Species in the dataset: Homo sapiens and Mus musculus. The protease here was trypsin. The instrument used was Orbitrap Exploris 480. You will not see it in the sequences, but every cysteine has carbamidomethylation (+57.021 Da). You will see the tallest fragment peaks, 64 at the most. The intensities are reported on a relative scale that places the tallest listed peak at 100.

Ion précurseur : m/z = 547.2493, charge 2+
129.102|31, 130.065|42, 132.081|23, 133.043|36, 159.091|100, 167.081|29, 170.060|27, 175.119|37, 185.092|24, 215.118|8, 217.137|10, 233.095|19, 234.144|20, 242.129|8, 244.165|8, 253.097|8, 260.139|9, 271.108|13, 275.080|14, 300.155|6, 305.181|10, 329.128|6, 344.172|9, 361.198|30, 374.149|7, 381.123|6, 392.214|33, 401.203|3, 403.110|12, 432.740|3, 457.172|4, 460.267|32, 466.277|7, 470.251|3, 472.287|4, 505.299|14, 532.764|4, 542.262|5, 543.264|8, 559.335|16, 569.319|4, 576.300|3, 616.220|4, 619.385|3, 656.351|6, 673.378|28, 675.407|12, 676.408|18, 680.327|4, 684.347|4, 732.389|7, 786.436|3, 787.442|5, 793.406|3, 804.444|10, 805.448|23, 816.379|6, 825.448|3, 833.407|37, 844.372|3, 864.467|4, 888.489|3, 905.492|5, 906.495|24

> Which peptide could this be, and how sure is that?
- EMCNVVWR: 0.99

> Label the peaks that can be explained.
133.043	immonium C(cam)
159.091	immonium W
175.119	y1
233.095	a2
344.172	y2-17
361.198	y2
374.149	internal CNV
403.110	b3-18
460.267	y3
559.335	y4
616.220	b5-18
656.351	y5-17
673.378	y5
816.379	y6-17
833.407	y6

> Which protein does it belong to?
Coiled-coil domain-containing protein 85C (CCDC85C, A6NKD9, Homo sapiens), residues 387 to 394 (shared; other genes: 2).

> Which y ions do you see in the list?
y1, y2, y3, y4, y5 and y6.

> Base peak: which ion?
That peak, m/z 159.091, is immonium W: the immonium ion of tryptophan.